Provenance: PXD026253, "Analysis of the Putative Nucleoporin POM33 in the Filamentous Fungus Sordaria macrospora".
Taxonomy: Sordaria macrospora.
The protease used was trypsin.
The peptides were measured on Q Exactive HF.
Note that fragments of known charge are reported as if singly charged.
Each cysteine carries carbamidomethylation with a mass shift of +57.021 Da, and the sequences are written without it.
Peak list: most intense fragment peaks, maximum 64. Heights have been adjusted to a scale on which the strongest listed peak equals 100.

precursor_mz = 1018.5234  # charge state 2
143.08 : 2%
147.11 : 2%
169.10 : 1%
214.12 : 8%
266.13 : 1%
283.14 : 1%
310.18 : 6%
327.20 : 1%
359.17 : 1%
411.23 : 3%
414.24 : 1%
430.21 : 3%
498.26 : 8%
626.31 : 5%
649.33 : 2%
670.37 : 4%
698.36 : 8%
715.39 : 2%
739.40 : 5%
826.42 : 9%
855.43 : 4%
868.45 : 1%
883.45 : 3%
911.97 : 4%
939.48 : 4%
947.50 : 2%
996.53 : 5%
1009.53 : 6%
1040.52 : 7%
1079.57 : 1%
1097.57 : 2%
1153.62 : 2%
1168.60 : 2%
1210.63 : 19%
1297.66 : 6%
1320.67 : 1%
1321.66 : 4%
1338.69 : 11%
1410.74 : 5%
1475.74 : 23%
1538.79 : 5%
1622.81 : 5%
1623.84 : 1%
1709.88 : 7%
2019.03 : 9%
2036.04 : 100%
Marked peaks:
147.11,y1 +K
310.18,y2 +Y
411.23,y3 +T
498.26,y4 +S
626.31,y5 +Q
739.40,y6 +L
868.45,y7 +E
939.48,y8 +A
1040.52,y9 +T
1153.62,y10 +L
1210.63,y11 +G
1338.69,y12 +Q
1475.74,y13 +H
1622.81,y14 +F
1709.88,y15 +S
855.43,y15++
911.97,y16++ +L
947.50,y17++ +A
143.08,b2 +AA
214.12,b3 +A
327.20,b4 +L
414.24,b5 +S
698.36,b7 +FH
826.42,b8 +Q
883.45,b9 +G
996.53,b10 +L
1097.57,b11 +T
1168.60,b12 +A
1297.66,b13 +E
649.33,b13++
1410.74,b14 +L
1538.79,b15 +Q
1320.67,y12-H2O
1321.66,y12-NH3
1079.57,b11-H2O
670.37,a7
1009.53,precursor-H2O++
2036.04,precursor
266.13,int HQ
ID: AAALSFHQGLTAELQSTYK
How sure: 99%
Mods: none; Elemental formula: C91H142N24O29; Monoisotopic mass: 2035.0375 Da; Mass error: -2.6 ppm; Protein match: Short-chain dehydrogenase/reductase 3 (SMACR_00403, A0A8S8ZT42); Protein's organism: Sordaria macrospora; Residues the ladder does not order: none